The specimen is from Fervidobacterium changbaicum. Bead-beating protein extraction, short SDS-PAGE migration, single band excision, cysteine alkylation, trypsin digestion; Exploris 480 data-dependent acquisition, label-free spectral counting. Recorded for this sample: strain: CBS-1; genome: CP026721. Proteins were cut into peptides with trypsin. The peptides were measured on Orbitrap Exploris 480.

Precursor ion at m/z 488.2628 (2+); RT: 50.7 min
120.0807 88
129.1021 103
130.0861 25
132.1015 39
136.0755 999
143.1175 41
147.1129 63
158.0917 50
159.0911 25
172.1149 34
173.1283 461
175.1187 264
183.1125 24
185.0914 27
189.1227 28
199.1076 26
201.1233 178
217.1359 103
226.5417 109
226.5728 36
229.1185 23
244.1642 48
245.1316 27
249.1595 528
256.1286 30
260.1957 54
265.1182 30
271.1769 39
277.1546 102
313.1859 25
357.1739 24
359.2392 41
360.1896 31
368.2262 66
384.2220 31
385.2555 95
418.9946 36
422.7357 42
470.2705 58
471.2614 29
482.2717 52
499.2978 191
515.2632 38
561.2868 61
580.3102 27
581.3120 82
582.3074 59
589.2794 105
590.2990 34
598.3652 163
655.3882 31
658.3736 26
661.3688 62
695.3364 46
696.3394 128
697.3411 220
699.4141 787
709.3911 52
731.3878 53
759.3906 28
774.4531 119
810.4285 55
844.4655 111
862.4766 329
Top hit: MIELGVGEK (prob. 50%)
Fragment annotation: 147.1129 (y1), 731.3878 (y7), 844.4655 (y8), 422.7357 (y8²⁺), 245.1316 (b2), 129.1021 (y1-H2O), 130.0861 (y1-NH3), 471.2614 (y5-H2O), 217.1359 (a2)